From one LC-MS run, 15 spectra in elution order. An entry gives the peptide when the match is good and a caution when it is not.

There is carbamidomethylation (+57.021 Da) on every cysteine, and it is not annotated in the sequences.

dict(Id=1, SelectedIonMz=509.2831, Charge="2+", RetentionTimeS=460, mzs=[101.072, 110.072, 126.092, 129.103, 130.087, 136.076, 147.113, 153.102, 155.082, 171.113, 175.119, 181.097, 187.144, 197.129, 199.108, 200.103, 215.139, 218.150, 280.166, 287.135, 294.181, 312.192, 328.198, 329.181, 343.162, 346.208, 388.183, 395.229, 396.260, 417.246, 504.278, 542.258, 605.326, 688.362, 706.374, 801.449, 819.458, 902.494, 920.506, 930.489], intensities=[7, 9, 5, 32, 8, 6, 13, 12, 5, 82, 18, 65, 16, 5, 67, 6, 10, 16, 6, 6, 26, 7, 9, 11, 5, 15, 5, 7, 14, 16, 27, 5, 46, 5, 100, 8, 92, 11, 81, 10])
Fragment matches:
706.374: y7
819.458: y8
171.113: a2
920.506: y9
199.108: b2
181.097: b2-H2O
605.326: y6
129.103: y1-H2O
504.278: y5
294.181: b3-H2O
187.144: TL-CO internal
417.246: y4
218.150: y2
346.208: y3
147.113: y1
329.181: y3-NH3
902.494: y9-H2O
215.139: TL internal
328.198: y3-H2O
801.449: y8-H2O
130.087: y1-NH3
101.072: Imm-Q
395.229: b4-H2O
312.192: b3
287.135: SAQ internal
200.103: AQ internal
688.362: y7-H2O
197.129: TL-H2O internal
388.183: TSAQ internal
Ranked matches:
#1 PTLTTSAQAK 99%

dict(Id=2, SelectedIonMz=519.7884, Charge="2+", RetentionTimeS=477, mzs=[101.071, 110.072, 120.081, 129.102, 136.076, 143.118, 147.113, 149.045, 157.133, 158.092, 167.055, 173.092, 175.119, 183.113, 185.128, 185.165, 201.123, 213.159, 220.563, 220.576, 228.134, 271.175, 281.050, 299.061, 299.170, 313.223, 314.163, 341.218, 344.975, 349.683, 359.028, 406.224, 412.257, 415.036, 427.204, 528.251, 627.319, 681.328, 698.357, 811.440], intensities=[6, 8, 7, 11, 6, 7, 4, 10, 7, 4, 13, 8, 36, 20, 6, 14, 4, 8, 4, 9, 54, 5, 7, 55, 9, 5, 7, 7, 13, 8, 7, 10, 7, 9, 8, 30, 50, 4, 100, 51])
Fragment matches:
698.357: y6
228.134: b3
811.440: y7
627.319: y5
175.119: y1
528.251: y4
183.113: VT-H2O internal
185.165: VL-CO internal
406.224: y7²⁺
110.072: Imm-H
213.159: VL internal
349.683: y6²⁺
427.204: y3
314.163: y5²⁺
412.257: b5
341.218: b4
157.133: LA-CO internal
101.071: a2
185.128: LA internal
313.223: a4
158.092: y1-NH3
681.328: y6-NH3
201.123: VT internal
Ranked matches:
#1 GAVLAVTHDR 50%
#2 GAVIAVTHDR 50%

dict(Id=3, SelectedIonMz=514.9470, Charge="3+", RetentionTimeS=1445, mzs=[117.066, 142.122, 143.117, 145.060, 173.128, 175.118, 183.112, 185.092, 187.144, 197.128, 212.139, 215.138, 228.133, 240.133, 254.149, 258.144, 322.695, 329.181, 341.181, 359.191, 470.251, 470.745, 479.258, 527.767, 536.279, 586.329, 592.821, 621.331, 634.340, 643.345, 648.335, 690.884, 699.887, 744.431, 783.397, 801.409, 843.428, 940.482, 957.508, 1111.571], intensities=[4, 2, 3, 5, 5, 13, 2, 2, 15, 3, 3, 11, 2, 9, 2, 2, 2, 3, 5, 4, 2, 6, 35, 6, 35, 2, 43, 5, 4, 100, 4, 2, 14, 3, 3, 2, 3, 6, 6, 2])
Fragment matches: nothing assigned
Ranked matches: no peptide assigned

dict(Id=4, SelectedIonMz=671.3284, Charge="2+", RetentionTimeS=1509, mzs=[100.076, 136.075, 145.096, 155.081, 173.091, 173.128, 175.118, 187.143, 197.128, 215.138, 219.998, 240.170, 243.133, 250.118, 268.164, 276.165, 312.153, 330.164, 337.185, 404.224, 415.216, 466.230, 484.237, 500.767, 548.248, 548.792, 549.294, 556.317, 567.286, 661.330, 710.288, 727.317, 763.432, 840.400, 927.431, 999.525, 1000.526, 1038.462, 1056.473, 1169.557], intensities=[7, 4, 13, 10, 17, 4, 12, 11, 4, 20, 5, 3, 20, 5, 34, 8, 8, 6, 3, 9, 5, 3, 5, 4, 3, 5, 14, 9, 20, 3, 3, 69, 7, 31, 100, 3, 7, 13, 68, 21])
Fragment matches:
927.431: y7
727.317: y5
1056.473: y8
268.164: b3-H2O
840.400: y6
1169.557: y9
215.138: TL internal
567.286: y4
243.133: LE internal
173.091: b2
145.096: a2
1038.462: y8-H2O
187.143: TL-CO internal
155.081: b2-H2O
404.224: y3
276.165: y2
312.153: LES-H2O internal
330.164: LES internal
484.237: b5-H2O
415.216: b4
197.128: TL-H2O internal
136.075: Imm-Y
710.288: y5-NH3
Ranked matches:
#1 ATLESICYQSR[+14.0157] 55%

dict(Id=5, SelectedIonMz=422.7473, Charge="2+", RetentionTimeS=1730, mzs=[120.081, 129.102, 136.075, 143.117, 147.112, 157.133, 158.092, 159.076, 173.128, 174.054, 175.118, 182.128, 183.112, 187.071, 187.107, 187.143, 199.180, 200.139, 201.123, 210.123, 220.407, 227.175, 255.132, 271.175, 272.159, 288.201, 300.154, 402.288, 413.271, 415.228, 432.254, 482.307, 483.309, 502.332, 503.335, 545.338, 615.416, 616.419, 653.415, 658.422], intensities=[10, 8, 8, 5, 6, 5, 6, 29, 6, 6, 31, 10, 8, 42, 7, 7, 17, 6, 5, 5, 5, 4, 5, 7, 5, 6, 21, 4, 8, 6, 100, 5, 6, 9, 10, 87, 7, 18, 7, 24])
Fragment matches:
432.254: y4
545.338: y5
187.071: b2
175.118: y1
159.076: a2
658.422: y6
300.154: b3
199.180: LI-CO internal
183.112: SL-H2O internal
271.175: y2-NH3
288.201: y2
173.128: SL-CO internal
415.228: y4-NH3
158.092: y1-NH3
272.159: a3
201.123: SL internal
227.175: LI internal
Ranked matches:
#1 N[+0.9840]ALIGSLR 98%

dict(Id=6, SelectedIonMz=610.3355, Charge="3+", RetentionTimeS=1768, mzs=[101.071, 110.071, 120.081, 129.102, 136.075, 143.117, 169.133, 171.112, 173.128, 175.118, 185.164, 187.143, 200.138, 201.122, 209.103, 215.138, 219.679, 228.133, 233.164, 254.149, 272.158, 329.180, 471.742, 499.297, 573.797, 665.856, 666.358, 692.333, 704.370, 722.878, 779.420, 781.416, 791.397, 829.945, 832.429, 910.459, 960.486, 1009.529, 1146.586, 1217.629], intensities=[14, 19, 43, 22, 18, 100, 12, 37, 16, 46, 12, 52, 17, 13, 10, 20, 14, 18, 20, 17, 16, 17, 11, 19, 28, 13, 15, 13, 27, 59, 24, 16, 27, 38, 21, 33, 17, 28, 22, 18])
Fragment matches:
143.117: a2
722.878: y12²⁺
187.143: IT-CO internal
175.118: y1
829.945: y14²⁺
171.112: b2
910.459: y7
1009.529: y8
573.797: y9²⁺
779.420: y13²⁺
1146.586: y9
215.138: IT internal
110.071: Imm-H
136.075: Imm-Y
228.133: IN internal
1217.629: y10
200.138: IN-CO internal
254.149: b3-H2O
329.180: TIN internal
272.158: b3
781.416: y6
666.358: y11²⁺ M+1
665.856: y11²⁺
209.103: AH internal
Ranked matches:
#1 GITINIAHVEYETAK[+14.0157]R 60%
#2 GITINIAHVEYE[+14.0157]TAKR 25%

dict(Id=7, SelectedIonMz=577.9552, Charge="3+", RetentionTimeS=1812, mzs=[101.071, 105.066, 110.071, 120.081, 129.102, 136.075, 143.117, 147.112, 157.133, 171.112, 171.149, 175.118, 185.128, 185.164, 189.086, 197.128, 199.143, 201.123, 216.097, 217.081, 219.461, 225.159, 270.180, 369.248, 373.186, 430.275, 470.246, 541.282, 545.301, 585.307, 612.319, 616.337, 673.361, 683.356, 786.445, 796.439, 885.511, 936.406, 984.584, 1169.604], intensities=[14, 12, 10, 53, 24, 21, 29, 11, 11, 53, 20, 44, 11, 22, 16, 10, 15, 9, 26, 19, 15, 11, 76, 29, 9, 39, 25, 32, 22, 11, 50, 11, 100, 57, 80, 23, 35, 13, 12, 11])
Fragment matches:
683.356: y7
120.081: Imm-F
612.319: y6
175.118: y1
541.282: y5
216.097: b2
470.246: y4
796.439: y8
101.071: Imm-Q
936.406: b8
585.307: y11²⁺
1169.604: y11
110.071: Imm-H
Ranked matches:
#1 SQVM[+15.9949]TPFQ[+0.9840]IAAAGTHR 90%

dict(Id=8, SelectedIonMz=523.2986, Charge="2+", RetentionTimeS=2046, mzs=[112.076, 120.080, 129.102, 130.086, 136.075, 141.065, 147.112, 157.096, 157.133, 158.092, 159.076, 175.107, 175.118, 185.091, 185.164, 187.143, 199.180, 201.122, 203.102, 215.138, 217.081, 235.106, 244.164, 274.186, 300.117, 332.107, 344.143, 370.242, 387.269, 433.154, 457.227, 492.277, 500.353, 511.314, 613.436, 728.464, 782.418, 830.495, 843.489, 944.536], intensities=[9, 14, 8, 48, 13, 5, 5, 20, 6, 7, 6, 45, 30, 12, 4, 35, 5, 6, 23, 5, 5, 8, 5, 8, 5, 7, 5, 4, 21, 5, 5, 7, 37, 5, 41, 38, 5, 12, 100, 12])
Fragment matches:
843.489: y7
175.107: a2
613.436: y5
728.464: y6
500.353: y4
175.118: y1
203.102: b2
387.269: y3
944.536: y8
185.091: b2-H2O
274.186: y2
332.107: TN[+0.9840]D internal
158.092: y1-NH3
457.227: N[+0.9840]DLL internal
300.117: b3-H2O
344.143: N[+0.9840]DL internal
433.154: b4
217.081: TN[+0.9840] internal
370.242: y3-NH3
Ranked matches:
#1 TTN[+0.9840]DLLLVR 99%

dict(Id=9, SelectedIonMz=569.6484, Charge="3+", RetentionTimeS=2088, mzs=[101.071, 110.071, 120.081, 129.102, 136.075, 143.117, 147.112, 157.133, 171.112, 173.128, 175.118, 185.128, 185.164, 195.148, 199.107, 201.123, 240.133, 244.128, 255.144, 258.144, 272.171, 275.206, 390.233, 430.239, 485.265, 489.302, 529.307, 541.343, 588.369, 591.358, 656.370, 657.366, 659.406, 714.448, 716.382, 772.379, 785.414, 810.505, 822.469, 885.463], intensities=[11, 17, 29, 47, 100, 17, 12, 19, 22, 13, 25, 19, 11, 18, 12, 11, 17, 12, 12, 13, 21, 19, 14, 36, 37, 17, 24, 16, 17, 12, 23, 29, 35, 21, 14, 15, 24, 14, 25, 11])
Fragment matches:
136.075: Imm-Y
129.102: y1-H2O
659.406: y6
822.469: y7
171.112: a2
275.206: y2
588.369: y5
489.302: y4
240.133: GSL-H2O internal
772.379: b8
390.233: y3
258.144: GSL internal
199.107: b2
147.112: y1
885.463: b9
Ranked matches:
#1 TPTGSLTNLYAVVDKK 99%

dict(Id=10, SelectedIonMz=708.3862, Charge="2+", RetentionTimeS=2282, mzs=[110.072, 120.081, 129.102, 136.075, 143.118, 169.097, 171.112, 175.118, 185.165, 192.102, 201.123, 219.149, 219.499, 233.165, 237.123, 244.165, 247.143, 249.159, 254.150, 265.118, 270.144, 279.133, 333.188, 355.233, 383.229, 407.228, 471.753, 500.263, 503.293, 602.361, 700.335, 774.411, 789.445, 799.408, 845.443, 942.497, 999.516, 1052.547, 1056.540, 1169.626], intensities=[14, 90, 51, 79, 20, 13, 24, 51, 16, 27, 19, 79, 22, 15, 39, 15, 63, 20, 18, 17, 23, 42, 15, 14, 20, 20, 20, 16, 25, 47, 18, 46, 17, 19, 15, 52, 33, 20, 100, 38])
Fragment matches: nothing assigned
Ranked matches: no reliable match

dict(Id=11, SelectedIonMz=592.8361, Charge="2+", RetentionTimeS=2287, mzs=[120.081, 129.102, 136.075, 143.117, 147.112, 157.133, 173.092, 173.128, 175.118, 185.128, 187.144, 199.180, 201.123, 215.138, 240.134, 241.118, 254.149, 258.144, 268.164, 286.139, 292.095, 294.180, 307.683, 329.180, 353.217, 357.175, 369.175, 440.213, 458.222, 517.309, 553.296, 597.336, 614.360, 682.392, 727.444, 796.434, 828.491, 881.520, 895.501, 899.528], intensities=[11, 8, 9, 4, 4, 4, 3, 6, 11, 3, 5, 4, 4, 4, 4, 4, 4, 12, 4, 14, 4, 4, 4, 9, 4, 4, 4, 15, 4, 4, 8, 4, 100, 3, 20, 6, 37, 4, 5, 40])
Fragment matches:
614.360: y6
899.528: y9
828.491: y8
727.444: y7
440.213: b5-H2O
286.139: b3
258.144: a3
175.118: y1
329.180: a4
553.296: b6-H2O
187.144: TL-CO internal
881.520: y9-H2O
157.133: IA-CO internal
268.164: LPG internal
353.217: PGVV internal
254.149: PGV internal
357.175: b4
307.683: y6²⁺
517.309: y5
597.336: y6-NH3
458.222: b5
215.138: TL internal
185.128: IA internal
173.092: AT internal
Ranked matches:
#1 DGIATLPGVVSR 99%

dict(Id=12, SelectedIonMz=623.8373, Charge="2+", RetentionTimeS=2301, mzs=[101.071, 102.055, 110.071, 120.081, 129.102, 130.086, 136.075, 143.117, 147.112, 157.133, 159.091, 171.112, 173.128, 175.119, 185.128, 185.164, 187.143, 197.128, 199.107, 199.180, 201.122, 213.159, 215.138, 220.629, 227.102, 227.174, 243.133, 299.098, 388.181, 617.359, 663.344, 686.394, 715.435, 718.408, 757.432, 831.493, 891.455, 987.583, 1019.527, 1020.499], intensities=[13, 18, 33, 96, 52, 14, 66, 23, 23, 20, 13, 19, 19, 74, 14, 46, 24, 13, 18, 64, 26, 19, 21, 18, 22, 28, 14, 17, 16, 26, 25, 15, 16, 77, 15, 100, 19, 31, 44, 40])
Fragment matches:
831.493: y7
718.408: y6
175.119: y1
987.583: y9
617.359: y5
299.098: b4-H2O
Ranked matches:
#1 GN[+0.9840]SGVITSQ[+0.9840]ILR 85%

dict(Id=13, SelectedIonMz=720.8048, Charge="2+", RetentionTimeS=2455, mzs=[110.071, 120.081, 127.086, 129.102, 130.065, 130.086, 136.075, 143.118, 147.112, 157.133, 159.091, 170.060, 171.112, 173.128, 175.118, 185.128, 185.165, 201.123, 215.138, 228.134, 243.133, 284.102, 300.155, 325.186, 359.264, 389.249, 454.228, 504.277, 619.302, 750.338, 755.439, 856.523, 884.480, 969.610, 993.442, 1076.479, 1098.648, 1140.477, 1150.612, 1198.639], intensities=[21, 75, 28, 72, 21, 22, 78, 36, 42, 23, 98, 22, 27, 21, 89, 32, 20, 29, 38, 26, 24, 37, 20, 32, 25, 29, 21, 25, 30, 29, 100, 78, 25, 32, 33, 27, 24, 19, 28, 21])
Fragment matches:
159.091: Imm-W
175.118: y1
284.102: b2-NH3
993.442: y8
619.302: y5
750.338: y6
389.249: y3
1076.479: y9-CH4SO
504.277: y4
1140.477: y9
Ranked matches:
#1 WNM[+15.9949]GWMN[+0.9840]DTLR 99%

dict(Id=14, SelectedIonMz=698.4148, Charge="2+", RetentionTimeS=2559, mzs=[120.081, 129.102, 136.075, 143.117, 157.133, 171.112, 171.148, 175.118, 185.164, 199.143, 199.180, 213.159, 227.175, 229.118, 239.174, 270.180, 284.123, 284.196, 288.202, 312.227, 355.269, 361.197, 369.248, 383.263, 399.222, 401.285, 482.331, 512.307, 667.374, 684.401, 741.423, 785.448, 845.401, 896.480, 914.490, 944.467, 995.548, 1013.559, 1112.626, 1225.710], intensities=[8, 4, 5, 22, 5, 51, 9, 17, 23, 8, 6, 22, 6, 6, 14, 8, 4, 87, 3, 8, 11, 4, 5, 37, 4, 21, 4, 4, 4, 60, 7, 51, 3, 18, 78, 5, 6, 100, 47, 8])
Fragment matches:
1013.559: y9
284.196: b3
914.490: y8
684.401: y6
171.112: b2
785.448: y7
1112.626: y10
383.263: b4
185.164: VI-CO internal
143.117: a2
213.159: VI internal
896.480: y8-H2O
175.118: y1
355.269: a4
171.148: VV-CO internal
199.143: VV internal
312.227: VIV internal
1225.710: y11
995.548: y9-H2O
229.118: VE internal
482.331: b5
667.374: y6-NH3
Ranked matches:
#1 AVIVVETPAD[+14.0157]IVR 65%
#2 AVIVVETPADIVR[+14.0157] 5%

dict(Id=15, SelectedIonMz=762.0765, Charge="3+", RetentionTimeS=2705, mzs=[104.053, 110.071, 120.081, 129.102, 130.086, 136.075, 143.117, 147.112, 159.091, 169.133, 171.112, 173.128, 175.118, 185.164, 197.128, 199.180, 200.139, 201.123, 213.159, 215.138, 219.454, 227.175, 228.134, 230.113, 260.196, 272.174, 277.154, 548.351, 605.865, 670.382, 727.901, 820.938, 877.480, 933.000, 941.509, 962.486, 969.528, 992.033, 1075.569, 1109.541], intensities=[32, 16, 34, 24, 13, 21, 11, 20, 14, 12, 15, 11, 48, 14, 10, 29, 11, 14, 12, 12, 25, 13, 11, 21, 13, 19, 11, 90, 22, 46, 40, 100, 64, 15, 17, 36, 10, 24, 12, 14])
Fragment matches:
820.938: y14²⁺
548.351: y10²⁺
877.480: y15²⁺
175.118: y1
670.382: y12²⁺
727.901: y13²⁺
104.053: Imm-M
992.033: y17²⁺
605.865: y11²⁺
230.113: TQ internal
941.509: y16²⁺
933.000: y16-NH3²⁺
171.112: b2
185.164: VL-CO internal
201.123: VT internal
159.091: Imm-W
213.159: VL internal
169.133: PV-CO internal
143.117: a2
173.128: VT-CO internal
197.128: PV internal
Ranked matches:
#1 LGMTQIWDEN[+0.9840]GVLRPVTVVR 98%

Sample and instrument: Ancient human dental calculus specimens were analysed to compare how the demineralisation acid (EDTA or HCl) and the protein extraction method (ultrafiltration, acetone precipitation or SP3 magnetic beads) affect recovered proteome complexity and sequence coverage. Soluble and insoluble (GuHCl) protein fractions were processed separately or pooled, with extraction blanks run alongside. Calculus prewashed and demineralised in EDTA or HCl; pellet extracted with GuHCl; soluble/insoluble fractions processed by 3 kDa ultrafiltration, acetone precipitation or SP3 beads; reduced, alkylated, trypsin digested, C18 zip-tip desalted; LC-MS/MS on Orbitrap Elite or Q Exactive. Conditions of this sample: organism: Homo sapiens; material: ancient dental calculus; protein fraction: insoluble (GuHCl). Digestion protease: trypsin.